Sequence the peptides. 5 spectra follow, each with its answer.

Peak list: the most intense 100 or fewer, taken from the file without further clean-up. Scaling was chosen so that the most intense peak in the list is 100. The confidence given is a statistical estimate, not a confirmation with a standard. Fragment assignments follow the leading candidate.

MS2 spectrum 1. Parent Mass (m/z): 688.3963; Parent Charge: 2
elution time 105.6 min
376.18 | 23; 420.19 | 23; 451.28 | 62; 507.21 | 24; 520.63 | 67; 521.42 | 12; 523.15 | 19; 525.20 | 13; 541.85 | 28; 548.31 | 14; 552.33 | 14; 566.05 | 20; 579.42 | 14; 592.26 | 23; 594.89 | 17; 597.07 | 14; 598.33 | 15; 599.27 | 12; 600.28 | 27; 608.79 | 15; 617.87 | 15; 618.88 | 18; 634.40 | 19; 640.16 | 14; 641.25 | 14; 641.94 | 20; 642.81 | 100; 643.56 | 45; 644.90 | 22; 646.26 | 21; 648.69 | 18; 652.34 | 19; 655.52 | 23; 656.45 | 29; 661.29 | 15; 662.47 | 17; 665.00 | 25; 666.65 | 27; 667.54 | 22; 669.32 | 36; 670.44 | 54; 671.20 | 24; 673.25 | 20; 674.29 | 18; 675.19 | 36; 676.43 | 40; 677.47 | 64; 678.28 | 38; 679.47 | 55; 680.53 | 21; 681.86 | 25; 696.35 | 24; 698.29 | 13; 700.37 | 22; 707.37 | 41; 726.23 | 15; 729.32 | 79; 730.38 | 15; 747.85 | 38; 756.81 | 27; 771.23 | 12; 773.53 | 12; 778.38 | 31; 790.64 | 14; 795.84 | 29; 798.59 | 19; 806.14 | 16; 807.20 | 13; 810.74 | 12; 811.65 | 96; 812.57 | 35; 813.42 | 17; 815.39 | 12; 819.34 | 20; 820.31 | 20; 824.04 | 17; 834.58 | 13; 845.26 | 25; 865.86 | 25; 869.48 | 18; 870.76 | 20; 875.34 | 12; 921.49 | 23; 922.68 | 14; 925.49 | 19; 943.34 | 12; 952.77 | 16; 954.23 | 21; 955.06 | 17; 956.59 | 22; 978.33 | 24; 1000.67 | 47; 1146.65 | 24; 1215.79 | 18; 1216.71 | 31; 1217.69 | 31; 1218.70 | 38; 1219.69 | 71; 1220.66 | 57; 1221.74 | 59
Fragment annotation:
  451.28 y1 +K[TMTpro]
  598.33 y2 +F
  669.32 y3 +A
  869.48 y5 +AE
  1000.67 y6 +M
  376.18 b1 +[TMTpro]-A
  507.21 b2 +M
  707.37 b4 +AE
  778.38 b5 +A
  925.49 b6 +F
  652.34 y3-NH3
  679.47 precursor-H2O++
Candidate: [TMTpro]-AMAEAFK[TMTpro] (0.90)

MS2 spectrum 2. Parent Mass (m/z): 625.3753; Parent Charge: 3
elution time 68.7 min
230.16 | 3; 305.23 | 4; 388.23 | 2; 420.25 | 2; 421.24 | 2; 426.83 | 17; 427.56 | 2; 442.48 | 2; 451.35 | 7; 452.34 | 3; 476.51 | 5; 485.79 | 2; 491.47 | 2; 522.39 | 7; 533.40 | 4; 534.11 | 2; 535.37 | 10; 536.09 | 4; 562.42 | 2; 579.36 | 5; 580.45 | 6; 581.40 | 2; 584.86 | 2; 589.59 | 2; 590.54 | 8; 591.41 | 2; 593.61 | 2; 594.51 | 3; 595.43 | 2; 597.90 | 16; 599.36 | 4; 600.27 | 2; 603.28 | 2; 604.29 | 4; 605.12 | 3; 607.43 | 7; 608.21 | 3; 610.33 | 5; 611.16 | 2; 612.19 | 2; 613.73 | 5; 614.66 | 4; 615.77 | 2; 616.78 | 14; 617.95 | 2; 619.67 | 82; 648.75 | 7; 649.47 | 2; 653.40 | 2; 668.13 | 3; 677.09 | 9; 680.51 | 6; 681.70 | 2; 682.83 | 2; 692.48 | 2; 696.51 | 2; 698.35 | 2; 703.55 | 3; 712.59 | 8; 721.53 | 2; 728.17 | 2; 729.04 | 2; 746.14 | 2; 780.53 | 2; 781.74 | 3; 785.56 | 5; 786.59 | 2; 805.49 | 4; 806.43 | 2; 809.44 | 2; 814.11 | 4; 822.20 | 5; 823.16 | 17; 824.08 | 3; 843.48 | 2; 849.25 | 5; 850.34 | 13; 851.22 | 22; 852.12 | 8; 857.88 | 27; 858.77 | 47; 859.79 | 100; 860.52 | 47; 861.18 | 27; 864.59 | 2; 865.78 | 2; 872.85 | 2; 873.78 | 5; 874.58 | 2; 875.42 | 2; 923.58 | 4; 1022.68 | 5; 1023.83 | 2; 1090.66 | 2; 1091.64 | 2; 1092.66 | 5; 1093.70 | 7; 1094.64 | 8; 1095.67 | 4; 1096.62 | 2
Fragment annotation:
  451.35 y1 +K[TMTpro]
  579.36 y2 +Q
  680.51 y3 +T
  809.44 y4 +E
  1022.68 y6 +VN
  426.83 b2++ +[TMTpro]-K[TMTpro]D
  597.90 b5++ +VNE
  712.59 b7++ +TQ
  619.67 precursor-H2O+++
  452.34 y1 13C
  681.70 y3 13C
  1023.83 y6 13C
Candidate: [TMTpro]-K[TMTpro]DVNETQK[TMTpro] (0.99)

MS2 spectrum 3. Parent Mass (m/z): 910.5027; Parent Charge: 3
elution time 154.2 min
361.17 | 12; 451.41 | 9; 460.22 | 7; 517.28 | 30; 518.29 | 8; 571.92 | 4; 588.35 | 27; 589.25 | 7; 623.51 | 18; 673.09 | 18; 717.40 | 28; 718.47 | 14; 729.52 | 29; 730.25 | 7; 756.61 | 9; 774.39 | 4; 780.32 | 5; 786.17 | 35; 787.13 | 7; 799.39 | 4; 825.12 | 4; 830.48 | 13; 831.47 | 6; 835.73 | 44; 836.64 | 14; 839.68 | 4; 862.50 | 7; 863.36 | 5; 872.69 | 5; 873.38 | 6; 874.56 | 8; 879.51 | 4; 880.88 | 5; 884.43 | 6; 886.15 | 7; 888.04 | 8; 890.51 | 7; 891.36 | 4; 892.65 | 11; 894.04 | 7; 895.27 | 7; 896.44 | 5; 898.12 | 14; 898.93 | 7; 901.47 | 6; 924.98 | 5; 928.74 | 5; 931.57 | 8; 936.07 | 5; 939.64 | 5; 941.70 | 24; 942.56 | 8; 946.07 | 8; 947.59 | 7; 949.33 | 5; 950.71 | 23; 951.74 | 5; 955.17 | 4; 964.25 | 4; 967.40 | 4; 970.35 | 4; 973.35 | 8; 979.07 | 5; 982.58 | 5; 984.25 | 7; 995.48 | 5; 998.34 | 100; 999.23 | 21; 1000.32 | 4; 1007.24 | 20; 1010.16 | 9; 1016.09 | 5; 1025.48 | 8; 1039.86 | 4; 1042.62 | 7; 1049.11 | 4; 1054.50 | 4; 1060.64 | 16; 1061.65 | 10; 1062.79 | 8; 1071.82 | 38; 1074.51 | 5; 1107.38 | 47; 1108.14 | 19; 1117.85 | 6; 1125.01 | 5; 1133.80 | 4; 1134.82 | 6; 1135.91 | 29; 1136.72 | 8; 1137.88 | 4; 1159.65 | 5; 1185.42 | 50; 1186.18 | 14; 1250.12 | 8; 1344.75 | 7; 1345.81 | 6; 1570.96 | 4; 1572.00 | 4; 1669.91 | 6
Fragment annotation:
  361.17 y3 +EGR
  460.22 y4 +V
  517.28 y5 +G
  588.35 y6 +A
  717.40 y7 +E
  830.48 y8 +L
  1159.65 y11 +VET
  928.74 y18++
  874.56 b5
  623.51 b9++
  1344.75 b10 +V
  673.09 b10++
  729.52 b11++ +L
  1570.96 b12 +L
  786.17 b12++
  950.71 b15++ +VET
  1007.24 b16++ +L
  1071.82 b17++ +E
  1107.38 b18++ +A
  1135.91 b19++ +G
  1185.42 b20++ +V
  1250.12 b21++ +E
  941.70 b15-H2O++
  998.34 b16-H2O++
  835.73 y16++ or b13++
  1060.64 b7 or y10
  518.29 y5 13C
  589.25 y6 13C
  718.47 y7 13C
  831.47 y8 13C
  1345.81 b10 13C
  1572.00 b12 13C
Candidate: [TMTpro]-LDVLEGENAVLLVETLEAGVEGR (0.99)

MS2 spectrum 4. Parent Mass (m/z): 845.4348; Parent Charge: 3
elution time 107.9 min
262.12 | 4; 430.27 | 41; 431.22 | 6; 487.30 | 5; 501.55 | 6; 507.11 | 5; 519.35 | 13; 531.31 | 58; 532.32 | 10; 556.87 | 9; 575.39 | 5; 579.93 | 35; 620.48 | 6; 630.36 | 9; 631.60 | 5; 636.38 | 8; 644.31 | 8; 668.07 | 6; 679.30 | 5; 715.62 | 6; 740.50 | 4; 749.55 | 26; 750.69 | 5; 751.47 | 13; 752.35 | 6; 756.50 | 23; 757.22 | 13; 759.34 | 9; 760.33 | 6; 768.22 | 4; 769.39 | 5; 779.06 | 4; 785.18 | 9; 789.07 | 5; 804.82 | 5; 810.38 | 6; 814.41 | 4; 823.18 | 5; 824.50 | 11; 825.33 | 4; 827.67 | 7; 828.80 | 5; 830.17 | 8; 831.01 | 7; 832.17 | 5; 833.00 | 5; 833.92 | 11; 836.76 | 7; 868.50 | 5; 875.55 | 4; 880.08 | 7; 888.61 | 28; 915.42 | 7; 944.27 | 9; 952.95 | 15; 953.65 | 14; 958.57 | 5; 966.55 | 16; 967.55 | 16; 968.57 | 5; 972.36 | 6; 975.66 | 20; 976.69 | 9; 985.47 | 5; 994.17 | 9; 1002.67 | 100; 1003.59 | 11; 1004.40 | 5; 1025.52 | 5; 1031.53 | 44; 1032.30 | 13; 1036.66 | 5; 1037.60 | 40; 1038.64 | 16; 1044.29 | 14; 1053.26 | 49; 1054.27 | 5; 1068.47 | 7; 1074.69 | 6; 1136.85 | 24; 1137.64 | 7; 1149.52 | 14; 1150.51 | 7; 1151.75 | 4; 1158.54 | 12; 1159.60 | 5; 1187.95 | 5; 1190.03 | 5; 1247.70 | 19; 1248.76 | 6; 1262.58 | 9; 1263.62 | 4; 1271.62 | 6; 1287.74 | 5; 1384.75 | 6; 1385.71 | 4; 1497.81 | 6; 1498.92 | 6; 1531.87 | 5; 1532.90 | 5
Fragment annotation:
  430.27 y4
  531.31 y5 +T
  630.36 y6 +V
  759.34 y7 +E
  958.57 y9 +QA
  1287.74 y12 +SNQ
  644.31 y12++
  1497.81 y14 +PI
  749.55 y14++
  785.18 y15++ +A
  620.48 b3 +[TMTpro]-DSL
  751.47 b4 +M
  966.55 b6 +SQ
  1037.60 b7 +A
  519.35 b7++
  1247.70 b9 +PI
  668.07 b10++ +S
  789.07 b12++ +NQ
  888.61 b14++ +QA
  952.95 b15++ +E
  1002.67 b16++ +V
  1053.26 b17++ +T
  944.27 b15-H2O++
  1044.29 b17-H2O++
  431.22 y4 13C
  532.32 y5 13C
  752.35 b4 13C
  760.33 y7 13C
  1038.64 b7 13C
  1248.76 b9 13C
  1498.92 y14 13C
Candidate: [TMTpro]-DSLMSQAPISNQQAEVTPTGR (0.99)

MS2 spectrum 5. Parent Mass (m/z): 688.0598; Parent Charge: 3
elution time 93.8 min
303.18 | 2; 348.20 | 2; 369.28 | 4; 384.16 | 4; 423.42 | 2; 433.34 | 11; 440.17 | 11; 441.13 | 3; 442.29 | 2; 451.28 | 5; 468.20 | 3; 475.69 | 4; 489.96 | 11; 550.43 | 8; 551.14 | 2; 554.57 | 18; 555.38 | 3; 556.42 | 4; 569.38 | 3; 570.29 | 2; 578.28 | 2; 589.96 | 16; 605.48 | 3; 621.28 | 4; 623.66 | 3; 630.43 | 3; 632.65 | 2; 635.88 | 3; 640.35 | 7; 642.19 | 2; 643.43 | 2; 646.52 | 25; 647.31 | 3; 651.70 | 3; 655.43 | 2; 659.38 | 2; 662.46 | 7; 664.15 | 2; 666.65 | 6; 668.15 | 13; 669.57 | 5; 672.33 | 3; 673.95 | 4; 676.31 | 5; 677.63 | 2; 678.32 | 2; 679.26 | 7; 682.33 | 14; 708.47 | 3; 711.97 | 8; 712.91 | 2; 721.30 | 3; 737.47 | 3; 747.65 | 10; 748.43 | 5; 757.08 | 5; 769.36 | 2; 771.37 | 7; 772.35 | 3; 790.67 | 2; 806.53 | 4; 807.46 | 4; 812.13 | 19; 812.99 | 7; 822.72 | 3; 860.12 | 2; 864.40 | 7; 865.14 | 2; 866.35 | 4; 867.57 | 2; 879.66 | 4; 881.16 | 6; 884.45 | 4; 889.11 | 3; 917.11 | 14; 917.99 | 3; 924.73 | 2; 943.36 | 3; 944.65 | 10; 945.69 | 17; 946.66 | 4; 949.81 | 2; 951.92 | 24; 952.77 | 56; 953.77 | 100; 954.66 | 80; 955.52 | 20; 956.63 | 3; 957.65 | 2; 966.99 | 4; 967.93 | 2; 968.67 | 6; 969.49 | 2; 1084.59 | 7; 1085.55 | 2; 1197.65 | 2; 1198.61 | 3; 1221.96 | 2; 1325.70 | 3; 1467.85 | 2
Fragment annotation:
  303.18 y2 +QR
  440.17 y3 +H
  569.38 y4 +E
  640.35 y5 +A
  771.37 y6 +M
  884.45 y7 +L
  1084.59 y9 +EA
  1197.65 y10 +L
  1325.70 y11 +Q
  737.47 b1 +[TMTpro]-K[TMTpro]
  369.28 b1++
  433.34 b2++ +Q
  489.96 b3++ +L
  554.57 b4++ +E
  589.96 b5++ +A
  646.52 b6++ +L
  711.97 b7++ +M
  747.65 b8++ +A
  812.13 b9++ +E
  944.65 b11++ +HQ
  682.33 precursor-H2O+++
  441.13 y3 13C
  772.35 y6 13C
  1085.55 y9 13C
Candidate: [TMTpro]-K[TMTpro]QLEALMAEHQR (0.99)

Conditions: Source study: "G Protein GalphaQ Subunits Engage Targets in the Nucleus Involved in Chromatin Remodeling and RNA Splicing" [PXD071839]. This one is from Homo sapiens. For digestion, trypsin was used. Tandem mass spectra were obtained on Orbitrap Fusion by means of CID fragmentation. The fragment scans are low resolution (about ±0.5 m/z).